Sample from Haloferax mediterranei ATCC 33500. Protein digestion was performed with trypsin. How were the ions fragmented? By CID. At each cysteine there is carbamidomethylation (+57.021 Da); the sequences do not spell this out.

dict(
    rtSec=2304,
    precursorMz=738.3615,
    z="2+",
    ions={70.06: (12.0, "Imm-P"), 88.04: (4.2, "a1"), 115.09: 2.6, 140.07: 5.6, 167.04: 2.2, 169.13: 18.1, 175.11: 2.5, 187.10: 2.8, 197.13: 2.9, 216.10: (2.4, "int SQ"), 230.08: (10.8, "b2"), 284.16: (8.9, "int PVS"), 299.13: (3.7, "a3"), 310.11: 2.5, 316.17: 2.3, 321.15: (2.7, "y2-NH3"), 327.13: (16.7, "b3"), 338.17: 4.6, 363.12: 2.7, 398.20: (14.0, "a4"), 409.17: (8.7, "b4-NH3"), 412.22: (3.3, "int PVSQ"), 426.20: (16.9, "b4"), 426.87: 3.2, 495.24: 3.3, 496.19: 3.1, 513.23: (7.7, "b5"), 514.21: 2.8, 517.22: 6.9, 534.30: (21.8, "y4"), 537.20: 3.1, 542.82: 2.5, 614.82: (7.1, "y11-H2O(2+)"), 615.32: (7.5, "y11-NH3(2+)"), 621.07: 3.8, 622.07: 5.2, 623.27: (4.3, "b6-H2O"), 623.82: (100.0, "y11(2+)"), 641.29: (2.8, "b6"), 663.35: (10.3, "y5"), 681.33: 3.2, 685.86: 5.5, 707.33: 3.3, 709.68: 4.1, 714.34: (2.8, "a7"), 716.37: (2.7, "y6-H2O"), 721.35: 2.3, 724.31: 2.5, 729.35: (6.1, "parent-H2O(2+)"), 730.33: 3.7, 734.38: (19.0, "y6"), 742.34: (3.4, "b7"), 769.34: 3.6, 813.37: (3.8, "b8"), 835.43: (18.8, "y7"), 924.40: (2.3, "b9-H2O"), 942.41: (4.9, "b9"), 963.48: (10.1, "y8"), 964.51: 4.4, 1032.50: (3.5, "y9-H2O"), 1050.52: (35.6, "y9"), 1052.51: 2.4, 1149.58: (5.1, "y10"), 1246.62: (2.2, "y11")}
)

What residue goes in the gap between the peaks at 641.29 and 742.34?
That is a gap of 101.05, so it matches threonine (T) (residue mass 101.05).

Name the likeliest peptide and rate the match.
DNPVSQTAEPVYR (prob. 99%)

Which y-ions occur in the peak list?
y4, y5, y6, y7, y8, y9, y10 and y11.

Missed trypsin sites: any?
Zero.